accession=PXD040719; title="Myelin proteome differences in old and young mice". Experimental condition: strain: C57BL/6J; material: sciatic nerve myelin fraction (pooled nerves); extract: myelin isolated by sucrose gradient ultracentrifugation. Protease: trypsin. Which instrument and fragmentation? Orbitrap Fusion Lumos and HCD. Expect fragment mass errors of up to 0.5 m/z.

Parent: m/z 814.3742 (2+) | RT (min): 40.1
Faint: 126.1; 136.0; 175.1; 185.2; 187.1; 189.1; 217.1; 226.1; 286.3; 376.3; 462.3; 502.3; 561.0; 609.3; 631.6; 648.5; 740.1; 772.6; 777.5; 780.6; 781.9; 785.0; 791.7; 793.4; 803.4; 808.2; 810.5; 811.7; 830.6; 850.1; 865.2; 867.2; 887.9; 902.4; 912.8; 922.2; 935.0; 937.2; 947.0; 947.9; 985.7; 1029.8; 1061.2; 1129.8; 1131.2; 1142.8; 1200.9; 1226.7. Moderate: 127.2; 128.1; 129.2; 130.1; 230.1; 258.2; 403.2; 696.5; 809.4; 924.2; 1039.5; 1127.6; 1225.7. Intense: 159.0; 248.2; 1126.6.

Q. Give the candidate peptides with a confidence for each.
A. SEWVSDDISFTWR
Reliability: very high
Alternative assignments: none

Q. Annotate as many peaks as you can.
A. [(1126.6, "y9"), (159.0, "W immonium"), (1225.7, "y10"), (1127.6, "y9 M+1"), (403.2, "b3"), (696.5, "y5"), (1039.5, "y8"), (809.4, "y6"), (810.5, "y6 M+1"), (217.1, "b2"), (175.1, "y1"), (189.1, "a2"), (1226.7, "y10 M+1"), (462.3, "y3"), (609.3, "y4"), (502.3, "b4")]